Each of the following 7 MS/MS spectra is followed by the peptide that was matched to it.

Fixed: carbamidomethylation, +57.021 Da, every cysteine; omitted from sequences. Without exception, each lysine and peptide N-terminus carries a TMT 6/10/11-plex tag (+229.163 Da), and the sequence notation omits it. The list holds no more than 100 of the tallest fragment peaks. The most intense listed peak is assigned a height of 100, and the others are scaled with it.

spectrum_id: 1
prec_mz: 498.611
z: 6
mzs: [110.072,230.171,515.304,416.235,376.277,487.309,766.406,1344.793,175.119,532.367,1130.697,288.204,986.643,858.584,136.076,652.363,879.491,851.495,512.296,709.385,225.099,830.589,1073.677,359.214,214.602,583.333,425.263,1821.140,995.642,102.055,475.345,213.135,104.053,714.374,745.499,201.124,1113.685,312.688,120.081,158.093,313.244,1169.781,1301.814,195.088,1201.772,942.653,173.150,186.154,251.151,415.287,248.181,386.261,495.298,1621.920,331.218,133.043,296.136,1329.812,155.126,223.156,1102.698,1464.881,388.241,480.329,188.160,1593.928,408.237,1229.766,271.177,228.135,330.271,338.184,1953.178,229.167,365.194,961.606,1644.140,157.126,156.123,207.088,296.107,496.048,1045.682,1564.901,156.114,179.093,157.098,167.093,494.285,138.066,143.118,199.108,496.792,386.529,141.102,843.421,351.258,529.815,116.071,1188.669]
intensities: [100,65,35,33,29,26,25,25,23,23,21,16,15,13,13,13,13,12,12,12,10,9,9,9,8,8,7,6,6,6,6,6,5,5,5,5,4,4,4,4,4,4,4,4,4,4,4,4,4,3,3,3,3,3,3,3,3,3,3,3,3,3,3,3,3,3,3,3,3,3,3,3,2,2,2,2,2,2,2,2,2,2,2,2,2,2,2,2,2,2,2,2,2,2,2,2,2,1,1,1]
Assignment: EGVHGGLINKKCYEMASHLR
Posterior probability: 99%
Other candidates: none
Matched intensity: 64% | Order taken from the database: N9-K11, C12-Y13
Fragment matches:
  102.06 Imm-E
  104.05 Imm-M
  110.07 Imm-H
  133.04 Imm-C(cam)
  136.08 Imm-Y
  157.10 int(GV)
  158.09 y1-NH3
  167.09 int(HG-CO)
  175.12 y1
  195.09 int(HG)
  207.09 int(SH-H2O)
  213.14 y3++
  223.16 int(HL-CO)
  225.10 int(SH)
  228.14 int(IN)
  230.17 cleaved tag
  251.15 int(HL)
  271.18 y2-NH3
  288.20 y2
  296.14 int(ASH)
  331.22 a1
  338.18 int(SHL)
  359.21 b1
  365.19 int(HGGL)
  388.24 a2
  408.24 y3-NH3
  416.24 b2
  425.26 y3
  487.31 a3
  494.29 y4-H2O
  496.79 b8++
  512.30 y4
  515.30 b3
  583.33 y5
  652.36 b4
  709.39 b5
  714.37 y6
  766.41 b6
  843.42 y7
  851.50 a7
  879.49 b7
  942.65 int(INKK)
  1821.14 b11

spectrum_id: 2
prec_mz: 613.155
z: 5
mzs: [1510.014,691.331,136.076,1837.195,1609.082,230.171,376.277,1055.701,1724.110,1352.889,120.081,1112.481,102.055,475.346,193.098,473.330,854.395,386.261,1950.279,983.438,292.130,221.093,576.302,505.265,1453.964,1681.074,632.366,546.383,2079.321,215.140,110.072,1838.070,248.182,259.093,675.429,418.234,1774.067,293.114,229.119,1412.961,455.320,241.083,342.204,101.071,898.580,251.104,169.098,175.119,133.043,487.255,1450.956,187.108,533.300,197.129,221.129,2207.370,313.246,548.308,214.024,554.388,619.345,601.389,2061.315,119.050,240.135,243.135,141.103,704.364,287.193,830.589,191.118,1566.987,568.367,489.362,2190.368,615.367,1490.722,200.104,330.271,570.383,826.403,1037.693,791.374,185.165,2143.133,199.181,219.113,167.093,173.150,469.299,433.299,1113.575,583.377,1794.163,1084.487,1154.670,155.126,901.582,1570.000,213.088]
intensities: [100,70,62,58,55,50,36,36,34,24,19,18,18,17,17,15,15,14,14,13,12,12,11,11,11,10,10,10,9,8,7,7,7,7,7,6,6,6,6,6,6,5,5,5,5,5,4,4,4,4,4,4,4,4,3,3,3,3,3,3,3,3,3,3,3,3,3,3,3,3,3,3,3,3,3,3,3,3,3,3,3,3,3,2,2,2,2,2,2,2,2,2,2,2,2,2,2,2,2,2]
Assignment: GMSADYEEILDVPKPQKPK
Posterior probability: 99%
Other candidates: none
Matched intensity: 70% | Order taken from the database: P15-Q16
Fragment matches:
  101.07 Imm-Q
  102.06 Imm-E
  136.08 Imm-Y
  197.13 int(VP)
  215.14 int(EI-CO)
  229.12 int(LD)
  230.17 cleaved tag
  241.08 int(EE-H2O)
  243.14 int(EI)
  259.09 int(EE)
  287.19 b1
  293.11 int(YE)
  342.20 int(ILD)
  376.28 y1
  418.23 b2
  455.32 y2-H2O
  473.33 y2
  487.26 b3-H2O
  505.27 b3
  548.31 a4
  554.39 int(VPK)
  576.30 b4
  583.38 int(KPQ)
  691.33 b5
  826.40 a6
  830.59 y3
  854.40 b6
  983.44 b7
  1037.69 int(PKPQK)
  1055.70 y5
  1084.49 a8
  1112.48 b8
  1412.96 y6
  1510.01 y7
  1609.08 y8
  1724.11 y9
  1837.20 y10
  1950.28 y11
  2061.32 y12-H2O
  2079.32 y12
  2190.37 y13-H2O

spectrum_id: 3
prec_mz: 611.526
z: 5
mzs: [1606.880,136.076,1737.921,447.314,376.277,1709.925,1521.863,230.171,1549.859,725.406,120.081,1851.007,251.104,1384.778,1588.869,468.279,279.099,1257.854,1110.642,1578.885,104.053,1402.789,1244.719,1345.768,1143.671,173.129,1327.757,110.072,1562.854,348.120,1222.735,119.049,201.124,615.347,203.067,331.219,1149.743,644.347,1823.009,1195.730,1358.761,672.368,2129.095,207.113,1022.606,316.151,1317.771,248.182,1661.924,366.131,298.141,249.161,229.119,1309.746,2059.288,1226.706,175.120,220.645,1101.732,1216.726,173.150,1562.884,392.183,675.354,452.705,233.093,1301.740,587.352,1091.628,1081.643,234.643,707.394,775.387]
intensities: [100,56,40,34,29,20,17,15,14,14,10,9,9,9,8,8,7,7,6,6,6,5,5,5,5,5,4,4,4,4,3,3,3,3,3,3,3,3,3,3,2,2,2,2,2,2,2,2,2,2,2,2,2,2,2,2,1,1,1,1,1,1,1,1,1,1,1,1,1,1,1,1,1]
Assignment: THFGGGKTTGFGMIYDSLDYAK
Posterior probability: 99%
Other candidates: none
Matched intensity: 89% | Order taken from the database: G5-K7, Y15-D16, S17-L18, D19-Y20
Fragment matches:
  104.05 Imm-M
  110.07 Imm-H
  120.08 Imm-F
  136.08 Imm-Y
  173.13 int(SL-CO)
  201.12 int(SL)
  203.07 int(DS)
  229.12 int(LD)
  230.17 cleaved tag
  234.64 b2++
  251.10 int(YD-CO)
  279.10 int(YD)
  298.14 int(DSL-H2O)
  316.15 int(DSL)
  331.22 b1
  348.12 int(YDS-H2O)
  366.13 int(YDS)
  376.28 y1
  392.18 int(IYD)
  447.31 y2
  468.28 b2
  587.35 a3
  615.35 b3
  672.37 b4
  707.39 y4-H2O
  725.41 y4
  1143.67 b7
  1216.73 a8
  1226.71 b8-H2O
  1244.72 b8
  1317.77 a9
  1327.76 b9-H2O
  1345.77 b9
  1384.78 b10-H2O
  1402.79 b10
  1521.86 a11
  1549.86 b11
  1578.89 a12
  1588.87 b12-H2O
  1606.88 b12
  1709.93 a13
  1737.92 b13
  1823.01 a14
  1851.01 b14
  2129.10 b16

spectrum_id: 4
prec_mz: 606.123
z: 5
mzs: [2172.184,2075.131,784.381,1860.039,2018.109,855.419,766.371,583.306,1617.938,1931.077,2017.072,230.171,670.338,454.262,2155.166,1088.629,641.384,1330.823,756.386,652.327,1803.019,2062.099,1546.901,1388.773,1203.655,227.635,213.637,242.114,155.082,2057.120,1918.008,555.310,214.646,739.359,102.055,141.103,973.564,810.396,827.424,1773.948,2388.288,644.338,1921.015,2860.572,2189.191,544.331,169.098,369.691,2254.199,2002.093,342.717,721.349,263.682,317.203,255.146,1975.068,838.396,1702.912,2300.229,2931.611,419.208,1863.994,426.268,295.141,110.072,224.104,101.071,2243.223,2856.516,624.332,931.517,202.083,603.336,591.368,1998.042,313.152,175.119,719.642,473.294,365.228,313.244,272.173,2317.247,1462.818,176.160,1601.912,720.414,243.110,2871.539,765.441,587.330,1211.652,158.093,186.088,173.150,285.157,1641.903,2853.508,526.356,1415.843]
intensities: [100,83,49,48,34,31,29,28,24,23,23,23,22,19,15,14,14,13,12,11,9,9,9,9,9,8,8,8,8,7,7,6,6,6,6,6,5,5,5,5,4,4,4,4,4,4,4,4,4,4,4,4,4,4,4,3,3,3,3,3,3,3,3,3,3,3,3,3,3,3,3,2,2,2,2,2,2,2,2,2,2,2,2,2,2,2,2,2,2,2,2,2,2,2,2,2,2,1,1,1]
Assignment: SHESNAPGSAGGQASEKPREGTGK
Posterior probability: 99%
Other candidates: none
Matched intensity: 75% | Order taken from the database: G12-Q13, S15-E16, P18-R19, G21-K24
Fragment matches:
  101.07 Imm-Q
  102.06 Imm-E
  110.07 Imm-H
  141.10 int(AP-CO)
  155.08 int(PG)
  158.09 int(NA-CO)
  169.10 int(AP)
  186.09 int(NA)
  202.08 int(SN)
  224.10 int(PGS-H2O)
  227.64 b2++
  230.17 cleaved tag
  242.11 int(PGS)
  243.11 int(GGQ)
  313.15 int(APGS)
  317.20 b1
  419.21 b6-H2O++
  426.27 a2
  454.26 b2
  555.31 a3
  583.31 b3
  591.37 y4
  652.33 b4-H2O
  670.34 b4
  720.41 y5
  756.39 a5
  765.44 y10-NH3++
  766.37 b5-H2O
  784.38 b5
  827.42 a6
  838.40 b6-NH3
  855.42 b6
  973.56 y7
  1330.82 y8
  1546.90 y10
  1617.94 y11
  1803.02 y13
  1860.04 y14
  1931.08 y15
  2018.11 y16
  2057.12 y17-H2O
  2075.13 y17
  2155.17 y18-NH3
  2172.18 y18
  2243.22 y19

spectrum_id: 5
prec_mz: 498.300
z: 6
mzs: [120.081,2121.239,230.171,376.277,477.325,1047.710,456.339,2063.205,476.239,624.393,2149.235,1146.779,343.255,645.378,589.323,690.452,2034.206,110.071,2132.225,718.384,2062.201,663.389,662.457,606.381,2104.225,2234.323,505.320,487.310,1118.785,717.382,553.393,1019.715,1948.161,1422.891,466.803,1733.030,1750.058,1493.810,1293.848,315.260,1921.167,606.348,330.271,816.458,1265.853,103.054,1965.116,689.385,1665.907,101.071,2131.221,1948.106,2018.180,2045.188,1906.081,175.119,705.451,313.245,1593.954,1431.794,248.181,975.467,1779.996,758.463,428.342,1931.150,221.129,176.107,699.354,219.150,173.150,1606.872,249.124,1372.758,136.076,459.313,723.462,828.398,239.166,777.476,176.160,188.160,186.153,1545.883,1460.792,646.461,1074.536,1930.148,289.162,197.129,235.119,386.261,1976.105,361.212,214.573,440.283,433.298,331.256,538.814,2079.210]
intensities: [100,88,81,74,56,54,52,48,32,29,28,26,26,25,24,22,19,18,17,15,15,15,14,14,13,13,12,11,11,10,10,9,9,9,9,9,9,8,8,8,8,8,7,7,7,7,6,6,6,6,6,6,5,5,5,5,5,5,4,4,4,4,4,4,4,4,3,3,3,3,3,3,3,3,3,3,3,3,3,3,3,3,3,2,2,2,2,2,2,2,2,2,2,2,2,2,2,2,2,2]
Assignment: LLPHKVFEGNRPTNSIVFTK
Posterior probability: 99%
Other candidates: none
Matched intensity: 68% | Order taken from the database: G9-N10, P12-T13
Fragment matches:
  110.07 Imm-H
  120.08 Imm-F
  221.13 int(FT-CO)
  230.17 cleaved tag
  235.12 int(PH)
  239.17 y2++
  249.12 int(FT)
  315.26 a1
  343.26 b1
  376.28 y1
  428.34 a2
  456.34 b2
  459.31 y2-H2O
  477.33 y2
  553.39 b3
  606.38 y3-H2O
  624.39 y3
  662.46 a4
  690.45 b4
  705.45 y4-H2O
  723.46 y4
  1019.72 a5
  1047.71 b5
  1118.79 a6
  1146.78 b6
  1265.85 a7
  1293.85 b7
  1422.89 b8
  1593.95 b10
  1733.03 b11-NH3
  1750.06 b11
  1930.15 b13-H2O
  1931.15 b13-H2O 13C
  1948.16 b13
  2034.21 a14
  2045.19 b14-NH3
  2062.20 b14
  2121.24 a15
  2131.22 b15-H2O
  2132.23 b15-NH3
  2149.24 b15

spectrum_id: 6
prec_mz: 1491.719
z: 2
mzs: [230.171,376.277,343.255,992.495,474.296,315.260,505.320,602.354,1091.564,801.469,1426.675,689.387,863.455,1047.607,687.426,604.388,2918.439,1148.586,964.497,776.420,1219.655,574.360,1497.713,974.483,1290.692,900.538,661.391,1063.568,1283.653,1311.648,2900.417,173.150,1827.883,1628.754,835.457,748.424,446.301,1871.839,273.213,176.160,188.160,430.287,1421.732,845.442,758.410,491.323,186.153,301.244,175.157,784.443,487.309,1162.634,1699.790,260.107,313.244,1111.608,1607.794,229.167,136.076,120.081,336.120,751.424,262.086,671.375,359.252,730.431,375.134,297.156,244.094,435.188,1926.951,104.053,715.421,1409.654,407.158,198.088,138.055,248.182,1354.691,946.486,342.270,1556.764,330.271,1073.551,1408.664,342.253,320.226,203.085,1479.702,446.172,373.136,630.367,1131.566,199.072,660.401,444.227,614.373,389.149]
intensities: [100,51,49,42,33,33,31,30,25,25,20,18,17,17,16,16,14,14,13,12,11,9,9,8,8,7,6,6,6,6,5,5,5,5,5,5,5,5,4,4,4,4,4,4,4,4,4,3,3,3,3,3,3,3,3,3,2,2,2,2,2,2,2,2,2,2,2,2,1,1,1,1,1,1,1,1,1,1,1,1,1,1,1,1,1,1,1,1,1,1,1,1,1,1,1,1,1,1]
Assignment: IMQSSSEVGYDAMAGDFVNM(ox)VEK
Posterior probability: 99%
Other candidates: none
Matched intensity: 89% | Order taken from the database: G15-D16, F17-N19
Fragment matches:
  104.05 Imm-M
  120.08 Imm-F
  136.08 Imm-Y
  203.09 int(AM)
  230.17 cleaved tag
  244.09 int(AGD)
  260.11 int(MQ)
  262.09 int(NM(ox))
  315.26 a1
  336.12 int(GYD)
  343.26 b1
  359.25 y1-NH3
  375.13 int(MAGD)
  376.28 y1
  389.15 int(DAMA)
  407.16 int(GYDA)
  435.19 int(VGYD)
  446.30 a2
  474.30 b2
  487.31 y2-H2O
  505.32 y2
  574.36 a3
  602.35 b3
  604.39 y3
  661.39 a4
  671.38 b4-H2O
  687.43 y4-CH4SO
  689.39 b4
  748.42 a5
  751.42 y4
  758.41 b5-H2O
  776.42 b5
  801.47 y5-CH4SO
  835.46 a6
  845.44 b6-H2O
  863.46 b6
  900.54 y6-CH4SO
  964.50 a7
  974.48 b7-H2O
  992.50 b7
  1047.61 y7-CH4SO
  1063.57 a8
  1073.55 b8-H2O
  1091.56 b8
  1111.61 y7
  1131.57 b9-NH3
  1148.59 b9
  1162.63 y8-CH4SO
  1219.66 y9-CH4SO
  1283.65 y9
  1290.69 y10-CH4SO
  1311.65 b10
  1354.69 y10
  1408.66 b11-H2O
  1409.65 b11-NH3
  1421.73 y11-CH4SO
  1426.68 b11
  1479.70 b12-H2O
  1497.71 b12
  1556.76 y12
  1607.79 y13-CH4SO
  1628.75 b13
  1699.79 b14
  1827.88 y15-CH4SO
  1871.84 b16
  1926.95 y16-CH4SO

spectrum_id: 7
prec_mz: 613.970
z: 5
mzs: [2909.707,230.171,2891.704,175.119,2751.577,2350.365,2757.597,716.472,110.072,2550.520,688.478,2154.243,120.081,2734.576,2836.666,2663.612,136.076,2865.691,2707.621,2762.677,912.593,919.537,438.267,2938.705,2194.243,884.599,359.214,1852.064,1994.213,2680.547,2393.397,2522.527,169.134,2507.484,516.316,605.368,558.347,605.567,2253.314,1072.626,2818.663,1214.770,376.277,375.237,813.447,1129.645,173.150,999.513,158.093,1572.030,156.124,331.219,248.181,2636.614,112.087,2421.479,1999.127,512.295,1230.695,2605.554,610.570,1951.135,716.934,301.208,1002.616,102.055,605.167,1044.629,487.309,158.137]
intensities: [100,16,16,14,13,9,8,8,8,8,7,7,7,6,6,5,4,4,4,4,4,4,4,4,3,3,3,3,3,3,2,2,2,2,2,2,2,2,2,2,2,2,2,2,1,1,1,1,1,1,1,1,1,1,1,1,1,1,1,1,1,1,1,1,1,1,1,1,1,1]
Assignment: EKPVCGTTYKVLKEIVER
Posterior probability: 99%
Other candidates: none
Matched intensity: 41% | Order taken from the database: T8-Y9
Fragment matches:
  102.06 Imm-E
  112.09 Imm-R-NH3
  136.08 Imm-Y
  158.09 y1-NH3
  175.12 y1
  230.17 cleaved tag
  331.22 a1
  359.21 b1
  516.32 y4
  610.57 prec-NH3^5
  688.48 a2
  716.47 b2
  884.60 a4
  912.59 b4
  1002.62 y6
  1044.63 a5
  1072.63 b5
  1129.65 b6
  1214.77 y8
  1230.70 b7
  1572.03 y9
  1852.06 b10
  1951.14 b11
  1994.21 y13
  2154.24 y14
  2253.31 y15
  2350.37 y16
  2421.48 b13
  2522.53 a14
  2550.52 b14
  2663.61 b15
  2707.62 y17
  2762.68 b16
  2891.70 b17

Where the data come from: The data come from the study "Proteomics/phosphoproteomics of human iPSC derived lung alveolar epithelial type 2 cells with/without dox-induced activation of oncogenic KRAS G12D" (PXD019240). Organism of origin: Homo sapiens. Protein digestion was performed with trypsin. Data were collected on Q Exactive HF-X. Fragment peaks have been charge-reduced to 1+ wherever their charge could be determined.